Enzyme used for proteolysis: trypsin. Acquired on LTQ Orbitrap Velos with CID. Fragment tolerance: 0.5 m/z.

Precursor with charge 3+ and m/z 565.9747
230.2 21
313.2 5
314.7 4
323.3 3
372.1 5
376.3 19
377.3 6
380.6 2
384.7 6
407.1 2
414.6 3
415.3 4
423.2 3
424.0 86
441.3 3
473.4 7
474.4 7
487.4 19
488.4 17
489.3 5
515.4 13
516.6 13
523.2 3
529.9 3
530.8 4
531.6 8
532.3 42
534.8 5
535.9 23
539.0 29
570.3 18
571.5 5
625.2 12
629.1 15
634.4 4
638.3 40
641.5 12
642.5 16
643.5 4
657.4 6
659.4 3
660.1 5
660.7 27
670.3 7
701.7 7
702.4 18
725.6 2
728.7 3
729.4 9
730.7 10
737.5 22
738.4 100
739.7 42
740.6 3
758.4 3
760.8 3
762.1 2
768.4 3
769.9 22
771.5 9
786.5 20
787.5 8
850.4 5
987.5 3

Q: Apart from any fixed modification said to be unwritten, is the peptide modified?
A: Yes (a TMT 6/10/11-plex tag on the N-terminus, oxidation on M1 and a TMT 6/10/11-plex tag on K11).

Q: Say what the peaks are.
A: 376.3 is y1, 424.0 is y5^2, 487.4 is b3-H2O, 515.4 is y2-NH3, 532.3 is y2, 625.2 is y9^2, 634.4 is b4, 660.7 is y10^2 or b10^2, 850.4 is b6

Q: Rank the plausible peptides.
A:
1. (tmt)-M(ox)AGESESNLRK(tmt), probability 0.99

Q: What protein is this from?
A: Cell division cycle protein 48 (PECAL_2P16270, A0A8J2WV58), residues 268 to 278.

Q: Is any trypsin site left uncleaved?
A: Missed sites: 1, after R10.